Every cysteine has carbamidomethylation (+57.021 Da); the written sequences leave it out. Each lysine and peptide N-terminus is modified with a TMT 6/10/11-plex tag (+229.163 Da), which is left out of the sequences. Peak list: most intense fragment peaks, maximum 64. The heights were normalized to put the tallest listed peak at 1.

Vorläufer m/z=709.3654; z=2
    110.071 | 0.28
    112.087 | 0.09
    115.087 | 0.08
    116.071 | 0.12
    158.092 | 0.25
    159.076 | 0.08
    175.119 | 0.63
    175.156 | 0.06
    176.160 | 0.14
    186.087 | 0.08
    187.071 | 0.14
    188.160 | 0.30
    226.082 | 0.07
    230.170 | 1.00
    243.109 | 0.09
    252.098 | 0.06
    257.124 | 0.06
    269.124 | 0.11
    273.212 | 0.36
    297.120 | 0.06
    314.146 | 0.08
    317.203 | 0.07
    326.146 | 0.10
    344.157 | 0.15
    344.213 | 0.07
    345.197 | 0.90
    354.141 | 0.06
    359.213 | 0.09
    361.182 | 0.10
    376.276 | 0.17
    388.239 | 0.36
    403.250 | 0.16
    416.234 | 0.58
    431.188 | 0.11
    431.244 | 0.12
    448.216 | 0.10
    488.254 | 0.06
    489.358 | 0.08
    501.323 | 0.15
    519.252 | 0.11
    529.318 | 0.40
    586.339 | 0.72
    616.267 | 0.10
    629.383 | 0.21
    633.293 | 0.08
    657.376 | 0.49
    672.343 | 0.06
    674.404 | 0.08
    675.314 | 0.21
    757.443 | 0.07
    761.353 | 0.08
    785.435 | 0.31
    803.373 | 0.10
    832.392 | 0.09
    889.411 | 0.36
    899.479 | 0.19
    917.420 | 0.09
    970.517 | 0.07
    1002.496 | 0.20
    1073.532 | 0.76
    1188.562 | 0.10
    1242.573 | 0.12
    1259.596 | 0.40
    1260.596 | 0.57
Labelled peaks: 175.119: y1; 361.182: y3; 448.216: y4; 519.252: y5; 633.293: y6; 761.353: y7; 832.392: y8; 889.411: y9; 1002.496: y10; 1073.532: y11; 345.197: b1; 416.234: b2; 529.318: b3; 586.339: b4; 657.376: b5; 785.435: b6; 899.479: b7; 970.517: b8; 158.092: y1-NH3; 344.157: y3-NH3; 431.188: y4-NH3; 616.267: y6-NH3; 317.203: a1; 388.239: a2; 501.323: a3; 629.383: a5; 757.443: a6; 159.076: int AS; 186.087: int NA; 187.071: int GE; 243.109: int QN; 257.124: int GAQ; 314.146: int AQN; 112.087: R-NH3 immonium; 230.170: tag ion
Peptide candidates:
* DALGAQNASGER (99%)
Mods: only the fixed ones
Molecular formula: C54[13C]4H97N18[15N]O22
Monoisotopic mass: 1416.7160 Da
Bonds covered: 10 of 11
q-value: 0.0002
Organism: Homo sapiens
Neutral mass: 1416.716 Da
Residues whose order the peaks leave open: G10-E11

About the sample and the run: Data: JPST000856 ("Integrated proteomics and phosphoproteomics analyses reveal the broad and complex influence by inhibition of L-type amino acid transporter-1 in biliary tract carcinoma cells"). Organism of origin: Homo sapiens. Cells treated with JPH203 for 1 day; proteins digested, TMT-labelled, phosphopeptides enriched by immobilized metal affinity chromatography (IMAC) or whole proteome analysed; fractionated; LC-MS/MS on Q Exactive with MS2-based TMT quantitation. Sample details: strain: KKU-100; material: biliary tract cancer cells; extract: whole proteome. The digestion used trypsin. MS instrument: Q Exactive.